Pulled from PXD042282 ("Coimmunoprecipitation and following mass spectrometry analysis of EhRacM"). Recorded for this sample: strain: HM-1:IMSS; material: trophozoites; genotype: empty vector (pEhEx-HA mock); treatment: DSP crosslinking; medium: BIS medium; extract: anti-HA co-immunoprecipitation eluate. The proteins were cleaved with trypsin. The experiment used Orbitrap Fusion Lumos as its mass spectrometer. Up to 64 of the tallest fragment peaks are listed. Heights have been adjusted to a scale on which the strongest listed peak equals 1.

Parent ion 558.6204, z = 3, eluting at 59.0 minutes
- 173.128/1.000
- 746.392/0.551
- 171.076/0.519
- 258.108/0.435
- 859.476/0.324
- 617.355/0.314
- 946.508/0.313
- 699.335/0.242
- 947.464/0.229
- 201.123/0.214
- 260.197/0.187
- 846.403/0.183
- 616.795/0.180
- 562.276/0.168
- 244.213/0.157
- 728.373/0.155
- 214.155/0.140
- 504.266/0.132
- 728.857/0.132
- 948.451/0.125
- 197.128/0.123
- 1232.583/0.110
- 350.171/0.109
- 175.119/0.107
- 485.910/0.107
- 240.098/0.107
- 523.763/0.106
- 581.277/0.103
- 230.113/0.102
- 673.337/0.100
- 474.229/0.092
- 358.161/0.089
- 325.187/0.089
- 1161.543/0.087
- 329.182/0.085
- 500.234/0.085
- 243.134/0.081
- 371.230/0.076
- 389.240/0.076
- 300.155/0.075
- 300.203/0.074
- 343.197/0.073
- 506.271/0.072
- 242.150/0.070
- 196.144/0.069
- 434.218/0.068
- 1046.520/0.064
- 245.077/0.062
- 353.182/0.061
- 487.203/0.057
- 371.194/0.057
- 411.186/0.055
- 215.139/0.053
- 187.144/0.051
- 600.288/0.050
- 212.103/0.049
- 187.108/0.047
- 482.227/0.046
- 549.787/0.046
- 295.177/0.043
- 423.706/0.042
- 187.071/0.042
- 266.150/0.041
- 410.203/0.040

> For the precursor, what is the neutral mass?
Using (m/z − 1.00728) × 3, the mass is 1672.839 Da.

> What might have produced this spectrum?
SIQLADVTFHQC[Carbamidomethyl]VR
Certainty: 99%

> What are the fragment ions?
y1 = 175.12 | y3 = 434.22 | y4 = 562.28 | y5 = 699.34 | y5²⁺ = 350.17 | y6 = 846.40 | y6²⁺ = 423.71 | y7²⁺ = 474.23 | y8 = 1046.52 | y8²⁺ = 523.76 | y9 = 1161.54 | y9²⁺ = 581.28 | y10 = 1232.58 | y10²⁺ = 616.80 | y11²⁺ = 673.34 | b2 = 201.12 | b3 = 329.18 | y12-NH3²⁺ = 728.86 | a2 = 173.13 | internal AD = 187.07 | internal IQ-CO = 214.16 | internal IQ = 242.15 | internal LAD = 300.16